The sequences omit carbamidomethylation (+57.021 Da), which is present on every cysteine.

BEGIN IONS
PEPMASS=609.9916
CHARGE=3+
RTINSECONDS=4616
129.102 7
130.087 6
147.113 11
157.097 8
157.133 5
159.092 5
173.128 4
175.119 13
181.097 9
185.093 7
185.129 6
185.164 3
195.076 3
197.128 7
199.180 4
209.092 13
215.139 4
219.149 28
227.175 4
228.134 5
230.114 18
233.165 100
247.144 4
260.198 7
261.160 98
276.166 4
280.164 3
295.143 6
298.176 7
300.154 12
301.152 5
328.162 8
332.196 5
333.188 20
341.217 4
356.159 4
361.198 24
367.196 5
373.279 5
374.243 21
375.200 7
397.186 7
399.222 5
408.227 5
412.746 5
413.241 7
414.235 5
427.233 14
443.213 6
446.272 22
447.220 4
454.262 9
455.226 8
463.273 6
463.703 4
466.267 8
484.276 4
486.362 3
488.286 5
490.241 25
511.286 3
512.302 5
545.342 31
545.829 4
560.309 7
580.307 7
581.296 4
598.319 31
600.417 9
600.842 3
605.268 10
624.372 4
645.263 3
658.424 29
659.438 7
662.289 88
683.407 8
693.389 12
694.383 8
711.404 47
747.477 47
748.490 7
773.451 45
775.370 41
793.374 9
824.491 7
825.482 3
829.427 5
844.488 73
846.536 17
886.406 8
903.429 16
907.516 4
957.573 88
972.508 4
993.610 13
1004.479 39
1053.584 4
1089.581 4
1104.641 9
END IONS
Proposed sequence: SPLSVNIITQLGDEWR, 99%
Modifications: none
Precursor mass error: +0.2 ppm
Explained intensity: 33%
Bond coverage: 13 of 15
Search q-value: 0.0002
From protein: Cytochrome P450 (PSYICH_LOCUS15436, A0A9P0DF42)
Position in protein: 119-134
Species: Psylliodes chrysocephalus
Order taken from the database: S1-P2, S4-V5
Interpreted peaks: 157.097: a2; 159.092: imm(W); 175.119: y1; 185.093: b2; 280.164: b3-18; 298.176: b3; 301.152: int SVN; 341.217: int NII; 361.198: y2; 367.196: b4-18; 414.235: int LSVN; 443.213: y7-18^2+; 466.267: b5-18; 484.276: b5; 490.241: y3; 511.286: int PLSVN; 580.307: b6-18; 581.296: b6-17; 598.319: b6; 605.268: y4; 624.372: int PLSVNI; 645.263: y5-17; 662.289: y5; 683.407: a7; 693.389: b7-18; 694.383: b7-17; 711.404: b7; 775.370: y6; 824.491: b8; 886.406: y7-17; 903.429: y7; 1004.479: y8; 1053.584: b10
Probably co-isolated: LFLADIVLGTR [z=2] - 261.160: b2; 276.166: y2; 333.188: y3; 374.243: b3; 446.272: y4; 545.342: y5; 560.309: b5; 658.424: y6; 773.451: y7; 844.488: y8; 957.573: y9; 1104.641: y10

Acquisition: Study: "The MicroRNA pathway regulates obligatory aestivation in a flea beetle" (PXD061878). Organism of origin: Psylliodes chrysocephalus. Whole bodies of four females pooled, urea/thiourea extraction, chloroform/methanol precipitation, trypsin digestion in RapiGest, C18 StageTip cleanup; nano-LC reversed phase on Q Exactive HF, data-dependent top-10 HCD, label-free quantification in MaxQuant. Digested with trypsin. For these spectra the fragmentation method was HCD.